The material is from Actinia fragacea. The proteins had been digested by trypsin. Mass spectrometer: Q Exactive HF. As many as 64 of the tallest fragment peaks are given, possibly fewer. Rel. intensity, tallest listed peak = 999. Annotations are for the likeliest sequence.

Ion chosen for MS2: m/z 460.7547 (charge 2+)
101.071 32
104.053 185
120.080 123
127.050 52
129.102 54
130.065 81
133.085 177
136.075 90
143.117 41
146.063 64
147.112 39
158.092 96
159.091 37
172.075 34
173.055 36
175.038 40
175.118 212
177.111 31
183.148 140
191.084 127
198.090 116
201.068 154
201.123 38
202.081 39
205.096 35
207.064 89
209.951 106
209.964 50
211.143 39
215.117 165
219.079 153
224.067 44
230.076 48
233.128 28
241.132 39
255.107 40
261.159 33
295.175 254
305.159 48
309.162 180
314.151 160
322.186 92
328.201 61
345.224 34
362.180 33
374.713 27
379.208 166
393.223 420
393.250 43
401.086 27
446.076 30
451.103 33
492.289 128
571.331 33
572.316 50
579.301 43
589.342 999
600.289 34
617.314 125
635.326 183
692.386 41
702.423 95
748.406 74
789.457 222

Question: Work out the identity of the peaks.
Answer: 175.118 (y1), 322.186 (y2), 379.208 (y3), 492.289 (y4), 589.342 (y5), 295.175 (y5(2+)), 702.423 (y6), 789.457 (y7), 219.079 (b2), 158.092 (y1-17), 305.159 (y2-17), 362.180 (y3-17), 572.316 (y5-17), 201.068 (b2-18), 314.151 (b3-18), 191.084 (a2), 183.148 (internal-LP-28), 201.123 (internal-SL), 205.096 (internal-GF), 211.143 (internal-LP), 104.053 (M immonium), 120.080 (F immonium)

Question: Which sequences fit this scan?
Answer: MSLPIGFR
Confidence: 0.99

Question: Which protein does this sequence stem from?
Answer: Uncharacterized protein LOC116300680 isoform X1 (LOC116300680, A0A6P8IFD1, Actinia tenebrosa), residues 978 to 985.

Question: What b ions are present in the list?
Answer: b2.

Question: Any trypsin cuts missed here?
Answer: None.

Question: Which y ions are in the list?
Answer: y1, y2, y3, y4, y5, y6 and y7.